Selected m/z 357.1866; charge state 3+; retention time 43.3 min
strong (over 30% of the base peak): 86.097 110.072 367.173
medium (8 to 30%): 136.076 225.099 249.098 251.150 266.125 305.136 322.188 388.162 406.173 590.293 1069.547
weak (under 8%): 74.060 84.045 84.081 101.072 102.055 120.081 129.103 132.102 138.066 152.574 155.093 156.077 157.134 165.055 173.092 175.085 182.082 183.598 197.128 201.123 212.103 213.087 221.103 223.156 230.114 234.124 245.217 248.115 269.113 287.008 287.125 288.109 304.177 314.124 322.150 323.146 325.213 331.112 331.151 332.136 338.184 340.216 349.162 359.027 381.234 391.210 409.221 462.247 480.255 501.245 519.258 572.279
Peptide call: HQTLALHSY
Chance of being right: 99%
Lower-ranked matches: n/a
PTMs: none
Elemental formula: C48H72N14O14
Share of listed intensity explained: 77%
Backbone bonds with an ion: 7 of 8
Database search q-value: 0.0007
Protein's organism: Homo sapiens
Stretches of unproven order: H1-Q2
Ions assigned: imm T (74.060); imm Q-NH3 (84.045); imm L/I (86.097); imm Q (101.072); imm H (110.072); imm Y (136.076); b3-H2O 2+ (175.085); y1 (182.082); QT-H2O internal (212.103); LH-CO internal (223.156); HS internal (225.099); QT internal (230.114); b2-H2O (248.115); b2-NH3 (249.098); LH internal (251.150); b2 (266.125); y2 (269.113); ALH internal (322.188); LHS internal (338.184); b3-H2O (349.162); b3 (367.173); y3-H2O (388.162); y3 (406.173); ALHS internal (409.221); b4-H2O (462.247); b4 (480.255); y4-H2O (501.245); y4 (519.258); y5-H2O (572.279); y5 (590.293); p (1069.547)

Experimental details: Biological source: Homo sapiens. The sample: extract: MHC class I immunoprecipitated peptides. Take into account that no protease digestion was applied to these peptides. MS/MS acquired on orbitrap.